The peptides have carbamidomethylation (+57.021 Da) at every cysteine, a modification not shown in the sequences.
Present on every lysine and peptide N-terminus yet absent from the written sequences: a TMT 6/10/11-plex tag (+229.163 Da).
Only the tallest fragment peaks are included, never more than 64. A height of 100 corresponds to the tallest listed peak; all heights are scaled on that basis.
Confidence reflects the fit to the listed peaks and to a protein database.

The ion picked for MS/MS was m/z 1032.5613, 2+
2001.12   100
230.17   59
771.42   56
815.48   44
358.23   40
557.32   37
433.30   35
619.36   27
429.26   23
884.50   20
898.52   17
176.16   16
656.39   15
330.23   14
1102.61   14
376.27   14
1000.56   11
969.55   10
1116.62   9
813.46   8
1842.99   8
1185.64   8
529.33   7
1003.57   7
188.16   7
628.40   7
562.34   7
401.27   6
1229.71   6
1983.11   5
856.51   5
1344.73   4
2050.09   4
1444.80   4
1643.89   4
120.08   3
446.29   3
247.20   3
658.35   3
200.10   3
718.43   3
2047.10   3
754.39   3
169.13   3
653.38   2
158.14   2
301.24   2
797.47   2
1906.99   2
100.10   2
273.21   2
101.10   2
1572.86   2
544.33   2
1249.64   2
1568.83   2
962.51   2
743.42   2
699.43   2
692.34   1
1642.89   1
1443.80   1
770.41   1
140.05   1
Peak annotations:
ion	m/z
y1 +K	376.27
y2 +G	433.30
y3 +E	562.34
y4 +G	619.36
y5 +V	718.43
y6 +P	815.48
y7 +M(ox)	962.51
b1 +Q	358.23
b2 +A	429.26
b3 +Q	557.32
b4 +V	656.39
b5 +D	771.42
b6 +I	884.50
b8 +FA	1102.61
b9 +M(ox)	1249.64
y3-H2O	544.33
y6-H2O	797.47
y7-CH4SO	898.52
y8-CH4SO	969.55
y9-CH4SO	1116.62
y10-CH4SO	1229.71
y11-CH4SO	1344.73
y12-CH4SO	1443.80
y14-CH4SO	1642.89
b9-CH4SO	1185.64
a1	330.23
a2	401.27
a3	529.33
a4	628.40
a5	743.42
a6	856.51
precursor-CH4SO++	1000.56
int AQ	200.10
imm F	120.08
cleaved tag	230.17
Likeliest peptide: QAQVDIFAM(ox)PVGEGK - 0.99
Molecular formula: C86[13C]8H152N20[15N]2O27S; Error: -2.3 ppm; Share of listed intensity explained: 72%; Cleavages seen: 13 of 14; From protein: Uncharacterized protein (NEMVEDRAFT_v1g207976, A7S7G8); Location: 503-517

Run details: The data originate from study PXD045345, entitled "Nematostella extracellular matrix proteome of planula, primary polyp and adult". The biological source of the sample is Nematostella vectensis. Conditions of this sample: material: decellularized mesoglea (extracellular matrix). Proteins were cut into peptides with trypsin. These spectra were measured on Q Exactive.